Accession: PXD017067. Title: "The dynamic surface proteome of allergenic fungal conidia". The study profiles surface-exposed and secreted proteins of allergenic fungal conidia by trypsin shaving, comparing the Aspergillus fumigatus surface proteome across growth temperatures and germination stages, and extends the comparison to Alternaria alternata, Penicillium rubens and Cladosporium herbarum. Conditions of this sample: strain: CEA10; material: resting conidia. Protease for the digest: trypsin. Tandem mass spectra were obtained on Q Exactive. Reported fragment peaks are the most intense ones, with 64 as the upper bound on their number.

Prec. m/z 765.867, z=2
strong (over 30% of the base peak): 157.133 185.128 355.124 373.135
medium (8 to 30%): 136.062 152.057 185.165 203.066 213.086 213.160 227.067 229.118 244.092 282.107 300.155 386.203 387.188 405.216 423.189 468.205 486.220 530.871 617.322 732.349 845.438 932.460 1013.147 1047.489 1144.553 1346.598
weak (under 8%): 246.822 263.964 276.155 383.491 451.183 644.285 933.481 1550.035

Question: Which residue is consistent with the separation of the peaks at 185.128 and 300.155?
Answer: The separation is 115.027, consistent with aspartate (D) at residue mass 115.027.

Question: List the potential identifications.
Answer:
- AIDSPDSLDNVQEK - 99%

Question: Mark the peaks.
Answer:
276.155  y2
617.322  y5
732.349  y6
845.438  y7
932.460  y8
1047.489  y9
1144.553  y10
1346.598  y12
185.128  b2
300.155  b3
387.188  b4
386.203  y3-H2O
157.133  a2
203.066  internal-DS
213.086  internal-PD
229.118  internal-ID

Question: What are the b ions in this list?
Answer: b2, b3 and b4.

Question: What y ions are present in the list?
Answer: y2, y5, y6, y7, y8, y9, y10 and y12.

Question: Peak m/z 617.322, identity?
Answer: Peak m/z 617.322 -> y5: the last 5 residues (NVQEK), charge 1+.

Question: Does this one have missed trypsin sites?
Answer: Missed cleavages: none.